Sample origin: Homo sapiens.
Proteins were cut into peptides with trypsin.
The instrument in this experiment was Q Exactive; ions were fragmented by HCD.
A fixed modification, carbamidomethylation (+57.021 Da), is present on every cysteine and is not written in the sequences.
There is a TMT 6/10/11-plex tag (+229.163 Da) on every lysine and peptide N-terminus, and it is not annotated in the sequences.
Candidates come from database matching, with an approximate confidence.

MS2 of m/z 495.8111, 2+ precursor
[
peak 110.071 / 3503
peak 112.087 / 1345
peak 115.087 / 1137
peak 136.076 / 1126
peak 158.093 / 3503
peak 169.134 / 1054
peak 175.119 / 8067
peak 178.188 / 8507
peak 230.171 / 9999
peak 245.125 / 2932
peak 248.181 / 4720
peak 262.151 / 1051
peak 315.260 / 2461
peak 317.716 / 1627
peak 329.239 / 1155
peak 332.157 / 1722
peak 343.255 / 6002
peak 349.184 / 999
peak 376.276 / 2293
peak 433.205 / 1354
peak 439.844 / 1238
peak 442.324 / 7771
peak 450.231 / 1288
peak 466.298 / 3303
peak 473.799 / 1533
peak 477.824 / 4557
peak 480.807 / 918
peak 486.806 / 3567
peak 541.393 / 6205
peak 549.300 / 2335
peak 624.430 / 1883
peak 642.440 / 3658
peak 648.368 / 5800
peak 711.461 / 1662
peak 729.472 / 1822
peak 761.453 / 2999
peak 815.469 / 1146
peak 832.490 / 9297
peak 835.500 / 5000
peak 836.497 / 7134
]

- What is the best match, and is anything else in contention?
  LVVTSSR
Match probability: 99%

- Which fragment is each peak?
  112.087 [immonium R-NH3] | 158.093 [y1-NH3] | 175.119 [y1] | 230.171 [tag ion] | 245.125 [y2-NH3] | 262.151 [y2] | 315.260 [a1] | 332.157 [y3-NH3] | 343.255 [b1] | 349.184 [y3] | 433.205 [y4-NH3] | 442.324 [b2] | 450.231 [y4] | 486.806 [precursor-H2O++] | 541.393 [b3] | 549.300 [y5] | 624.430 [b4-H2O] | 642.440 [b4] | 648.368 [y6] | 711.461 [b5-H2O] | 729.472 [b5]

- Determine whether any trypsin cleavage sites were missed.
  None were missed.

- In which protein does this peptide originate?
  WD repeat-containing protein 37 (WDR37, Q9Y2I8), residues 337 to 343.

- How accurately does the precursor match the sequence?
  The theoretical value, m/z 495.8109, yields a relative error of +0.4 ppm.